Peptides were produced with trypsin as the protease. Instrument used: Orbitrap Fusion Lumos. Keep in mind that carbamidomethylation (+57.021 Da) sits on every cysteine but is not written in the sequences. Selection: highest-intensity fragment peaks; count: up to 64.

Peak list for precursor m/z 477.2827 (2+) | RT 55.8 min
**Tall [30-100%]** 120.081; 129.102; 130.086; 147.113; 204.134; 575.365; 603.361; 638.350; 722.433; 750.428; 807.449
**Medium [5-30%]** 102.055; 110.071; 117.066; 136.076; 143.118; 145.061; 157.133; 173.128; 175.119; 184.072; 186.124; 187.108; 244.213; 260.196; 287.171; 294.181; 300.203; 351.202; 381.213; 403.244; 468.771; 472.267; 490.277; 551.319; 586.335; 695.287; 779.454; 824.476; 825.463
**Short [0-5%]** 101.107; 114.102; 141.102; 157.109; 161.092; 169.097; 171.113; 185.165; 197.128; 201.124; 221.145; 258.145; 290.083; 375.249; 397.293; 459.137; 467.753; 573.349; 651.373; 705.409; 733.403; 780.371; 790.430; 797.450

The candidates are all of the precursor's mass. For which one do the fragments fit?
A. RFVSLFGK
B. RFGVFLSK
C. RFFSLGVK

A, that is, RFVSLFGK. Number of matched b and y ions: 10 for A, 3 for B and 4 for C.

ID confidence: 99%
Ions assigned: y1 (147.113); y2 (204.134); y3 (351.202); y5 (551.319); y7 (797.450); b3 (403.244); b4 (490.277); b5 (603.361); b6 (750.428); b7 (807.449); y1-H2O (129.102); y1-NH3 (130.086); y2-H2O (186.124); y2-NH3 (187.108); b4-H2O (472.267); b5-NH3 (586.335); b6-NH3 (733.403); b7-NH3 (790.430); a3 (375.249); a5 (575.365); a6 (722.433); a7 (779.454); precursor-NH3++ (468.771); int. SL-CO (173.128); int. SL (201.124); immonium K (101.107); immonium F (120.081)